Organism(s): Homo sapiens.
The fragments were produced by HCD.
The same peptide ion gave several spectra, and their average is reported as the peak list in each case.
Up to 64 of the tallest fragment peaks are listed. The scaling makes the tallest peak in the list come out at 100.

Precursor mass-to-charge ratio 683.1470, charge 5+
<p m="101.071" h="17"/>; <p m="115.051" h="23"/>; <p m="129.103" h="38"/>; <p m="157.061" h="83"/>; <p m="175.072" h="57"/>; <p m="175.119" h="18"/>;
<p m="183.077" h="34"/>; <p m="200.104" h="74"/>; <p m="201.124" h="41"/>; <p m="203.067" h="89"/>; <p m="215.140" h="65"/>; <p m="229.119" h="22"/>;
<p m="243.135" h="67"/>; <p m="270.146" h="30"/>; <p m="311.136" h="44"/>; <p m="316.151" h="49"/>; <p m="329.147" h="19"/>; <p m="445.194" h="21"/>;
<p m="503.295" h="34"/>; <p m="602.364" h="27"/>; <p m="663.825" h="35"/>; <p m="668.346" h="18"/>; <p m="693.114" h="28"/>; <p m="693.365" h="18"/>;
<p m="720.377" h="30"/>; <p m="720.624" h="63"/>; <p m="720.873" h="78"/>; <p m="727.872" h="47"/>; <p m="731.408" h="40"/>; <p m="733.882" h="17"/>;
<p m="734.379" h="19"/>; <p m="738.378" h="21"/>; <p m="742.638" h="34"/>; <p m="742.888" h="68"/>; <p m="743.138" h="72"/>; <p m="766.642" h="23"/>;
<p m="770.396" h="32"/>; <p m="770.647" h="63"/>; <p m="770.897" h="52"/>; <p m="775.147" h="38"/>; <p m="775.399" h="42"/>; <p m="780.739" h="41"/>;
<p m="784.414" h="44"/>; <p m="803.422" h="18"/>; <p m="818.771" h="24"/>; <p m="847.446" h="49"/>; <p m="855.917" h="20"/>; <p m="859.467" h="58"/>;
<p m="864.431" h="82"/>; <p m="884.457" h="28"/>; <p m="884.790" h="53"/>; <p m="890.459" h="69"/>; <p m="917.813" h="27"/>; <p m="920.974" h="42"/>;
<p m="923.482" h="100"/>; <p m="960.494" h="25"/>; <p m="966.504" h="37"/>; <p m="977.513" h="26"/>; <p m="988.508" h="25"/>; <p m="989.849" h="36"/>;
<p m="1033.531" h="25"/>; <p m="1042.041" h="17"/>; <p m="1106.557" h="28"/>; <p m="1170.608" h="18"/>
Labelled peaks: y23^3 923.482, b2 203.067, y14^2 864.431, internal AQ 200.104, y22^3 890.459, internal LE 243.135, internal TL 215.140, y7 859.467, a2 175.072, b3 316.151, y21^3 847.446, y12^2 727.872, internal EAQ-H2O 311.136, y13^2 784.414, y15^2 920.974, y19^3 780.739, internal SL 201.124, y6 731.408, y25^3 989.849, y11^2 663.825, y4 503.295, y18^2 1106.557, y5 602.364, y16^2 977.513, y8 988.508, y17-NH3^2 1033.531, internal DL 229.119, b4 445.194, y14-NH3^2 855.917, internal EAQ 329.147, y1 175.119, y19^2 1170.608, immonium Q 101.071, y17^2 1042.041
Best candidate: SDLEAQVESLKEELLC[Carbamidomethyl]LKSNHEQEVNTLR (firm, 99%)
Modified residues: carbamidomethylation on C16
Calculated mass: 3410.6988 Da
Bond coverage: 21 of 28
Protein: Keratin, type I cuticular Ha1 (KRT31, Q15323)
Position in protein: 174-202
Organism: Homo sapiens
Residues the ladder does not order: S1-D2, A5-Q6, S9-L10, S19-H21, N26-L28